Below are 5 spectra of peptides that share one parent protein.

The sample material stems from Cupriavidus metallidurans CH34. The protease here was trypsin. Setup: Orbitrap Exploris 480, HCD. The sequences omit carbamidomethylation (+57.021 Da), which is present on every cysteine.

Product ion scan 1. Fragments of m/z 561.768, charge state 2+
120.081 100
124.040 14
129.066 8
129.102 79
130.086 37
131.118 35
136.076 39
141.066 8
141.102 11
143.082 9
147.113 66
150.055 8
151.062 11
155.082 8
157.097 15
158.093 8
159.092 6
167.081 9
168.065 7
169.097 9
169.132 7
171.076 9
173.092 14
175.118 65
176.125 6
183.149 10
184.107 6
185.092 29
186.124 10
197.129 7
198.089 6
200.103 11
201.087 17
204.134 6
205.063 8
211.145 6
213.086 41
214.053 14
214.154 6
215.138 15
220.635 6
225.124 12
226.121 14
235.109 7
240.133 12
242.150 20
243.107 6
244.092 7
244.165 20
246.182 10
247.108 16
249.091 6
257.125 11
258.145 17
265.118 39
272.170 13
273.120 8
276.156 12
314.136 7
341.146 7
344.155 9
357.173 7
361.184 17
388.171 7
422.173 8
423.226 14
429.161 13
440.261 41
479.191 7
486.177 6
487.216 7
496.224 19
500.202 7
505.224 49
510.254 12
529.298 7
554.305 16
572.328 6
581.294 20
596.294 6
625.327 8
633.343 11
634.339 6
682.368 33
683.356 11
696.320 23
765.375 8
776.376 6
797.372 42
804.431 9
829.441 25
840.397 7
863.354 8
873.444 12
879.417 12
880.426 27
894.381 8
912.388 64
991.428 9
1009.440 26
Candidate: LPDTDASFEK
Reliability: almost certain
Peaks accounted for: {"120.081": "immonium F", "129.102": "y1-H2O", "130.086": "y1-NH3", "147.113": "y1", "183.149": "a2", "211.145": "b2", "258.145": "y2-H2O", "276.156": "y2", "314.136": "int PDT", "423.226": "y3", "429.161": "int PDTD", "496.224": "y9-H2O++", "500.202": "int PDTDA", "505.224": "y9++", "510.254": "y4", "581.294": "y5", "696.320": "y6", "797.372": "y7", "894.381": "y8-H2O", "912.388": "y8", "991.428": "y9-H2O", "1009.440": "y9"}

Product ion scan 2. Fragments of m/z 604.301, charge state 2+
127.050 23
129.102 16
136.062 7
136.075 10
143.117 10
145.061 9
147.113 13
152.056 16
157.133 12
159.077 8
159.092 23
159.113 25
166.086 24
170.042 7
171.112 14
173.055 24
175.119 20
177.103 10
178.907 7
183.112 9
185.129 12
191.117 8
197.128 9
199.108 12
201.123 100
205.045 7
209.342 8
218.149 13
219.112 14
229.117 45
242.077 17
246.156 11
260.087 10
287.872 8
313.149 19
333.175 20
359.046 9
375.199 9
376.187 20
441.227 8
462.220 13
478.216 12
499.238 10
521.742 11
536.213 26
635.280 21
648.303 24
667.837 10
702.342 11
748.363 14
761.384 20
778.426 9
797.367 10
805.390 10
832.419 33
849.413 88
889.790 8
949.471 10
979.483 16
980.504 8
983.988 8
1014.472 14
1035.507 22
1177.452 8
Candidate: DLFALWEDAK
Reliability: almost certain
Peaks accounted for: {"129.102": "y1-H2O", "147.113": "y1", "159.092": "immonium W", "201.123": "a2", "218.149": "y2", "229.117": "b2", "333.175": "y3", "376.187": "b3", "462.220": "y4", "648.303": "y5", "761.384": "y6", "832.419": "y7", "979.483": "y8"}

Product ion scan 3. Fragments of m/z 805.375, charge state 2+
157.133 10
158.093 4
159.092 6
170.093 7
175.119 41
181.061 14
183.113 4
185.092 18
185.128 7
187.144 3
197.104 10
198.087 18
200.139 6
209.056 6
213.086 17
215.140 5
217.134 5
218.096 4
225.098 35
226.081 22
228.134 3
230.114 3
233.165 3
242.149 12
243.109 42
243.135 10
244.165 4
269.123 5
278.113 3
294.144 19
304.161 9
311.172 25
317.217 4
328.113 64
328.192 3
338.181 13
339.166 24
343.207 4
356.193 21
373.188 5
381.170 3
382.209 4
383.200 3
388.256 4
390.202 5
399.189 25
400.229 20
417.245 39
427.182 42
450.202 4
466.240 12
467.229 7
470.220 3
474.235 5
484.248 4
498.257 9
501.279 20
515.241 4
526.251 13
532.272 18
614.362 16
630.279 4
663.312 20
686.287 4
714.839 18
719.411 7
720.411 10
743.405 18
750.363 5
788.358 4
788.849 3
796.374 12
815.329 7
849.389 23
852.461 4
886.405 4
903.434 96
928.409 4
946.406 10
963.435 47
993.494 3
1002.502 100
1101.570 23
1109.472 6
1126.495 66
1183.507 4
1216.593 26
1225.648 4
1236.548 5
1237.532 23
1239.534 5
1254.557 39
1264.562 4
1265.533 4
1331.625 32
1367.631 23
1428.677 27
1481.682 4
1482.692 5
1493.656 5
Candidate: QNIQYNWMDLER
Reliability: almost certain
Peaks accounted for: {"158.093": "y1-NH3", "159.092": "immonium W", "175.119": "y1", "225.098": "b2-H2O", "226.081": "b2-NH3", "243.109": "b2", "304.161": "y2", "338.181": "b3-H2O", "339.166": "b3-NH3", "356.193": "b3", "417.245": "y3", "466.240": "b4-H2O", "467.229": "b4-NH3", "484.248": "b4", "515.241": "y4-NH3", "532.272": "y4", "663.312": "y5", "796.374": "prec-H2O++", "849.389": "y6", "946.406": "y7-NH3", "963.435": "y7", "1109.472": "y8-NH3", "1126.495": "y8", "1236.548": "y9-H2O", "1237.532": "y9-NH3", "1254.557": "y9", "1367.631": "y10", "1481.682": "y11", "1482.692": "y11 isotope"}

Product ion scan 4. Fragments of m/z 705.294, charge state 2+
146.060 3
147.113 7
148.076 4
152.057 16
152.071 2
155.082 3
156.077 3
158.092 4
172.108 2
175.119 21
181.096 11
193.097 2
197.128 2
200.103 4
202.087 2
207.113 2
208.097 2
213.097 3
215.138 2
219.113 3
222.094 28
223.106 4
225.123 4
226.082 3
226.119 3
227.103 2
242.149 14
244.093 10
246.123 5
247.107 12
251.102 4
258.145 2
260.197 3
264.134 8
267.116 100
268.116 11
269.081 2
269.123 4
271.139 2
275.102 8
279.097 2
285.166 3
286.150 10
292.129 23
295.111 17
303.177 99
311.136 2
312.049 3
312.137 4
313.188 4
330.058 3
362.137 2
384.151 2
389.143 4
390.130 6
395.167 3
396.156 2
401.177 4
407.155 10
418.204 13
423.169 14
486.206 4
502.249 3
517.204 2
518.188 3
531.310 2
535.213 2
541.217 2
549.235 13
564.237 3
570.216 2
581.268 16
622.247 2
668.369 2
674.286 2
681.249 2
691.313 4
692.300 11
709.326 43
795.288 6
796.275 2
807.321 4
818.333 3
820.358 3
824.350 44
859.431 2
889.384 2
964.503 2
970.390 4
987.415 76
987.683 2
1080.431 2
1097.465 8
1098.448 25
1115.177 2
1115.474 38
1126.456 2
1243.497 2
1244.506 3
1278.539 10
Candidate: MYQYDQYDQR
Reliability: almost certain
Peaks accounted for: {"158.092": "y1-NH3", "175.119": "y1", "244.093": "int DQ", "251.102": "int YD-CO", "264.134": "int YQ-CO", "267.116": "a2", "279.097": "int YD", "285.166": "y2-H2O", "286.150": "y2-NH3", "292.129": "int YQ", "295.111": "b2", "303.177": "y2", "401.177": "y3-NH3", "407.155": "int QYD", "418.204": "y3", "423.169": "b3", "535.213": "int QYDQ", "549.235": "y8-H2O++", "564.237": "y4-NH3", "570.216": "int YQYD", "581.268": "y4", "691.313": "y5-H2O", "692.300": "y5-NH3", "709.326": "y5", "807.321": "y6-NH3", "824.350": "y6", "970.390": "y7-NH3", "987.415": "y7", "1097.465": "y8-H2O", "1098.448": "y8-NH3", "1115.474": "y8", "1278.539": "y9"}

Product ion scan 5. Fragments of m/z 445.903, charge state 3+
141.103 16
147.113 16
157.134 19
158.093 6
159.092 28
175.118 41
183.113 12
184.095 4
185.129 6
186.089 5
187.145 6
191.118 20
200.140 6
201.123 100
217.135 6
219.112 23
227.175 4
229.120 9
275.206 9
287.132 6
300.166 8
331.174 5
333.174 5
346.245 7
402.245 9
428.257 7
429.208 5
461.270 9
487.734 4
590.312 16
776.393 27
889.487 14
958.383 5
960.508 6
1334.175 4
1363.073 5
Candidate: DLFALWEDAKK
Reliability: almost certain
Peaks accounted for: {"147.113": "y1", "157.134": "int AL-CO", "159.092": "immonium W", "185.129": "int AL", "191.118": "int FA-CO", "200.140": "int AK", "201.123": "a2", "219.112": "int FA", "229.120": "b2", "275.206": "y2", "346.245": "y3", "429.208": "b4-H2O", "461.270": "y4", "590.312": "y5", "776.393": "y6", "889.487": "y7", "960.508": "y8"}

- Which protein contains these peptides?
  Sulfite reductase, beta subunit (Hemoprotein with two 4Fe-4S domains) (cysI, Q1LJI7).

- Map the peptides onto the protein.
  MYQYDQYDQR (1-10), QNIQYNWMDLER (89-100), LPDTDASFEK (301-310), DLFALWEDAK (389-398), DLFALWEDAKK (389-399).

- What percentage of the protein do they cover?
  43 out of 560 residues (8%).